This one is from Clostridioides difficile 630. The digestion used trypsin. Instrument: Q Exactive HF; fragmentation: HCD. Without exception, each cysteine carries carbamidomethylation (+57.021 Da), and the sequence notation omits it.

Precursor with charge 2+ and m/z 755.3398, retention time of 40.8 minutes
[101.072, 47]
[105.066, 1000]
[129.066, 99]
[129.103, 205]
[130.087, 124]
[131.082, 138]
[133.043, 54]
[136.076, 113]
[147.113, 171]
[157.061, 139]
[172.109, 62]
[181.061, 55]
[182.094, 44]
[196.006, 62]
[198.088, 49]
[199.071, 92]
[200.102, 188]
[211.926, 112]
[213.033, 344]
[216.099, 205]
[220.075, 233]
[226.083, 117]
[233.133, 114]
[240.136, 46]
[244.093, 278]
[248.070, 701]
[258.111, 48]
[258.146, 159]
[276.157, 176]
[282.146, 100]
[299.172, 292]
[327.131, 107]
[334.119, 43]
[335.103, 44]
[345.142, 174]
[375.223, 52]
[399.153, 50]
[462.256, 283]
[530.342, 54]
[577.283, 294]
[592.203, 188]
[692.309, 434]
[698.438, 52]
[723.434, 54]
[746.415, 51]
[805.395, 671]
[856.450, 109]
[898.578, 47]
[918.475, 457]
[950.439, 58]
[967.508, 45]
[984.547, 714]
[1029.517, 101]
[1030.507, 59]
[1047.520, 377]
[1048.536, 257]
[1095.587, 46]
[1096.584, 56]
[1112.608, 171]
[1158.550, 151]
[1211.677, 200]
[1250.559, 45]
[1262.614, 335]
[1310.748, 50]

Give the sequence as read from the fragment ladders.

The precursor at m/z 755.3398 with charge 2+ has a neutral mass of 1508.665 Da.

y series, read from the C-terminus, starting from water plus a proton (19.018):
y1 147.113: +128.095 = K
y2 276.157: +129.044 = E
y3 375.223: +99.066 = V
y4 462.256: +87.033 = S
y5 577.283: +115.027 = a mass that would fit D
y6 692.309: +115.026 = D
y7 805.395: +113.086 = L/I
y8 918.475: +113.080 = L/I
y9 1047.520: +129.045 = E
y11 1262.614: +215.094 = a gap (could be N + T, or Q + S, in either order)
From the last y ion to the whole peptide (MH+): 247.06 = a gap (could be C(+57.02) + S, in either order)

Here is the b series, read from the N-terminus and starting from a proton (1.007):
b2 248.070: +247.063 = a gap (could be C(+57.02) + S, in either order)
b3 335.103: +87.033 = S
b5 592.203: +257.100 = a gap (could be A + W, or C(+57.02) + P, or E + Q, in either order)

Joining the ladders at b 335.103 and y 1047.520: 128.06 = Q

What the steps support is <gap 247.063>SQELLD<gap 115.027>SVEK; they leave the rest open. L is written for L/I.

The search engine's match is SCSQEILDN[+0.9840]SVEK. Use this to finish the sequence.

247.063 Da is SC[+57.0215], whose residues add up to 247.063.
115.027 Da is N[+0.9840], whose residues add up to 115.027.
Its calculated mass is 1508.666 Da, and the precursor gives 1508.665.

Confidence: high
Assigned peaks: 101.072 imm. Q, 129.103 y1-H2O, 130.087 y1-NH3, 133.043 imm. C(cam), 147.113 y1, 198.088 internal SQ-H2O, 216.099 internal SQ, 220.075 a2, 248.070 b2, 258.111 internal QE, 258.146 y2-H2O, 276.157 y2, 327.131 internal SQE-H2O, 335.103 b3, 345.142 internal SQE, 375.223 y3, 462.256 y4, 577.283 y5, 592.203 b5, 692.309 y6, 805.395 y7, 918.475 y8, 1029.517 y9-H2O, 1047.520 y9, 1158.550 y10-NH3, 1262.614 y11